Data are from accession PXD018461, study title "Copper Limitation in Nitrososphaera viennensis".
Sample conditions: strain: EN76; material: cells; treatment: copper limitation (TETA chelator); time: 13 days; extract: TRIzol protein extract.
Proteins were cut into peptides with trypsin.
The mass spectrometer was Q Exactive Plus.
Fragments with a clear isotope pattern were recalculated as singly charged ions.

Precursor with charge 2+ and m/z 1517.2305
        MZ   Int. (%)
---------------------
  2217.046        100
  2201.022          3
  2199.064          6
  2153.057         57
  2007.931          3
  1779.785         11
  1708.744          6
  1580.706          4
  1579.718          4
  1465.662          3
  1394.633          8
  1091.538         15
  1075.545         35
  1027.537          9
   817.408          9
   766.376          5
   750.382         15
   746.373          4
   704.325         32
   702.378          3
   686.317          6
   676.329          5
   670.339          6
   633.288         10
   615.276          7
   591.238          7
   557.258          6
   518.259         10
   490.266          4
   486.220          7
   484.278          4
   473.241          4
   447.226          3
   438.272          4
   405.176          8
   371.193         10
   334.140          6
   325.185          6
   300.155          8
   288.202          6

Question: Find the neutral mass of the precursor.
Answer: 3032.446 Da, obtained as 2 × (m/z − 1.00728).

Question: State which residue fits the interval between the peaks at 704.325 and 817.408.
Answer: They sit 113.083 apart, and that matches leucine or isoleucine (L/I) (residue mass 113.084).

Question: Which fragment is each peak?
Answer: 288.202 -> y2 +LR, 750.382 -> y6, 1075.545 -> y9 +PID, 1394.633 -> y12 +GM[Oxidation]D, 1465.662 -> y13 +A, 1579.718 -> y14 +N, 1708.744 -> y15 +E, 1779.785 -> y16 +A, 2217.046 -> y20, 334.140 -> b3 +FAD, 405.176 -> b4 +A, 518.259 -> b5 +L, 633.288 -> b6 +D, 704.325 -> b7 +A, 817.408 -> b8 +I, 1027.537 -> b10 +PL, 2153.057 -> y20-CH4SO, 615.276 -> b6-H2O, 686.317 -> b7-H2O, 490.266 -> a5, 676.329 -> a7, 300.155 -> int DAL, 325.185 -> int PLN, 371.193 -> int ADAL, 438.272 -> int IPLN

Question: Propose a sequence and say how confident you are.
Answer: FADALDAIPLNLAENAGM[Oxidation]DPIDTMTELR
Confidence in the match: highly likely
Runners-up: FADALDAIPLNLAENAGMDPIDTM[Oxidation]TELR (less likely)
The doubt is over which residue is modified.